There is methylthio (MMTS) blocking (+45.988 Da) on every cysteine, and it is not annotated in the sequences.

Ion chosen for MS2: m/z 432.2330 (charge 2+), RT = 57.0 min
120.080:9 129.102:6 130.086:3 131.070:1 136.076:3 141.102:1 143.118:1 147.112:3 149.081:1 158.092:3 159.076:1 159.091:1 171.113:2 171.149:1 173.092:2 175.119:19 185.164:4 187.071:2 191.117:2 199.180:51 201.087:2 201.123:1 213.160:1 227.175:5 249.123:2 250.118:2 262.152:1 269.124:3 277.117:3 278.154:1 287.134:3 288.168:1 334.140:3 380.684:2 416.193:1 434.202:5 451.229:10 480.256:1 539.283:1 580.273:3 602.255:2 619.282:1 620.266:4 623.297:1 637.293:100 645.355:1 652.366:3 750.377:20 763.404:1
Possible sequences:
#1 LIGEFER (prob. 80%)
#2 ILGEFER (prob. 15%)
The I/L forms fit the peaks equally well.
Precursor neutral mass: 862.451 Da
Identified fragments, assuming the first:
y1: 175.119
y3: 451.229
y4: 580.273
y5: 637.293
y6: 750.377
b2: 227.175
y1-NH3: 158.092
y2-NH3: 287.134
y3-NH3: 434.202
y5-H2O: 619.282
y5-NH3: 620.266
a2: 199.180
int. IG-CO: 143.118
int. GE-CO: 159.076
int. IG: 171.113
int. GE: 187.071
int. EF-CO: 249.123
int. EF: 277.117
int. GEF: 334.140
imm. F: 120.080

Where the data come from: Taxonomy: Marchantia polymorpha. The proteins underwent trypsin digestion. Spectra were recorded on Orbitrap Exploris 480 using HCD fragmentation.